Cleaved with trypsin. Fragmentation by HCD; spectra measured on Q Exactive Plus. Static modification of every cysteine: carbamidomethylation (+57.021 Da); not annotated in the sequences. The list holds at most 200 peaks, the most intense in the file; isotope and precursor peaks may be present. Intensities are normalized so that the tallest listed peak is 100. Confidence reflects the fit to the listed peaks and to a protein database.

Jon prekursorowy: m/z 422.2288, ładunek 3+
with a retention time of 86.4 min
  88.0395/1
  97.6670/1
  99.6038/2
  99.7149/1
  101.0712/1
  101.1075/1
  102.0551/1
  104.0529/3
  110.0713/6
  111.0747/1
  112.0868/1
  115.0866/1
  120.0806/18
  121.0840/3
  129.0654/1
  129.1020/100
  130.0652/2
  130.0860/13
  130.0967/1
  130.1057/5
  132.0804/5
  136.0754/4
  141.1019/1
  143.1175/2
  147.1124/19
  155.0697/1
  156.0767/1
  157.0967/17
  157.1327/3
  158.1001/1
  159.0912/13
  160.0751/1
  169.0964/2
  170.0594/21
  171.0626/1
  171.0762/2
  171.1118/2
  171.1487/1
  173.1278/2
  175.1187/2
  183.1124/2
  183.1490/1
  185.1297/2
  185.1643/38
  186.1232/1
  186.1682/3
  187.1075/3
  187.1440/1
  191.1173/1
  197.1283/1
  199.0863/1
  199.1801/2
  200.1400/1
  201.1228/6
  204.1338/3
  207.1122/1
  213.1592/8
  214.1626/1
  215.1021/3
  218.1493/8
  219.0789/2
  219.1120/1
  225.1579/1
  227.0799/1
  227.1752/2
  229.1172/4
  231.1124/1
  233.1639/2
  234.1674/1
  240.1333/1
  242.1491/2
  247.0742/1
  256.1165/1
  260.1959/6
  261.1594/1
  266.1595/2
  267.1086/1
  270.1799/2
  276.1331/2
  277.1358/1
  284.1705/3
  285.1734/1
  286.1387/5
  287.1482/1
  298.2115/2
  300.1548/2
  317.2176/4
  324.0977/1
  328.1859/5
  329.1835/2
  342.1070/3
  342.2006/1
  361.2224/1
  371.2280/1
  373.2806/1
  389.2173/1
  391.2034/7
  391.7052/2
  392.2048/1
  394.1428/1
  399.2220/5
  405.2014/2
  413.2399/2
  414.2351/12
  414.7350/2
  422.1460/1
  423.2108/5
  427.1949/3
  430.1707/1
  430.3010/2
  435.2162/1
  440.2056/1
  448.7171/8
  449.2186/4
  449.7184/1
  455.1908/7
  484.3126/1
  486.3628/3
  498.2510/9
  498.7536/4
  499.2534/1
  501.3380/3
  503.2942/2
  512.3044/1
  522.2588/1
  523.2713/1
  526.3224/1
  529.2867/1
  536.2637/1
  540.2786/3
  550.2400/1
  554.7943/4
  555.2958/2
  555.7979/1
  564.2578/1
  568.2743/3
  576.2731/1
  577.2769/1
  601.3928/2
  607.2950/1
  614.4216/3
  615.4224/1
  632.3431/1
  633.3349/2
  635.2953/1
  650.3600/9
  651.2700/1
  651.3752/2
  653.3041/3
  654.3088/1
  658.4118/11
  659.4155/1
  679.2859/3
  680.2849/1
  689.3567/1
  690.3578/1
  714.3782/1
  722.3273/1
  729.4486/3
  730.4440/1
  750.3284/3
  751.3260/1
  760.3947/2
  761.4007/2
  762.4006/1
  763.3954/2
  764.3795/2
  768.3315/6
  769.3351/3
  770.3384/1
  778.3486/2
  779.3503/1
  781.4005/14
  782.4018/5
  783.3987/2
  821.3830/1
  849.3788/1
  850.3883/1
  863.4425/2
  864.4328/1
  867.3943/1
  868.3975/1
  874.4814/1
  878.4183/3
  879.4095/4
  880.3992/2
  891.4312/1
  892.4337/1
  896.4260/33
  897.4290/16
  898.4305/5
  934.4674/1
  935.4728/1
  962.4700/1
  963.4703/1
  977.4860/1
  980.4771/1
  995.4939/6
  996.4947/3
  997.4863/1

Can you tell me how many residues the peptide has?
Length: 11 residues.

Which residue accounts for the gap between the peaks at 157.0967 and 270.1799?
It works out to 113.0832, which fits leucine or isoleucine (L/I) (residue mass 113.0841).

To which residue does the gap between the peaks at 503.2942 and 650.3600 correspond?
The step is 147.0658; phenylalanine (F) has residue mass 147.0684 and matches it.

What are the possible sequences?
1. GVLVDMFREAK 99%

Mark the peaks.
88.0395: Imm-D; 101.1075: Imm-K; 102.0551: Imm-E; 104.0529: Imm-M; 112.0868: Imm-R-NH3; 120.0806: Imm-F; 121.0840: Imm-F+i; 129.1020: a2; 130.0860: y1-NH3; 147.1124: y1; 157.0967: b2; 158.1001: b2+i; 185.1643: int VL-CO; 186.1682: int VL-CO+i; 187.1075: int VD-CO; 200.1400: y2-H2O; 201.1228: y2-NH3; 213.1592: int VL; 214.1626: int VL+i; 215.1021: int VD; 218.1493: y2; 219.0789: int DM-CO; 247.0742: int DM; 270.1799: b3; 328.1859: int LVD; 329.1835: y3-H2O; 391.2034: y6^2; 391.7052: y6^2+i; 392.2048: y6^2+2i; 394.1428: int DMF; 435.2162: int MFR; 440.2056: y7-NH3^2; 448.7171: y7^2; 449.2186: y7^2+i; 449.7184: y7^2+2i; 498.2510: y8^2; 498.7536: y8^2+i; 499.2534: y8^2+2i; 503.2942: y4; 550.2400: int DMFR; 554.7943: y9^2; 555.2958: y9^2+i; 555.7979: y9^2+2i; 564.2578: int MFRE; 632.3431: y5-H2O; 633.3349: y5-NH3; 650.3600: y5; 763.3954: y6-H2O; 764.3795: y6-NH3; 781.4005: y6; 782.4018: y6+i; 783.3987: y6+2i; 878.4183: y7-H2O; 896.4260: y7; 897.4290: y7+i; 898.4305: y7+2i; 977.4860: y8-H2O; 995.4939: y8; 996.4947: y8+i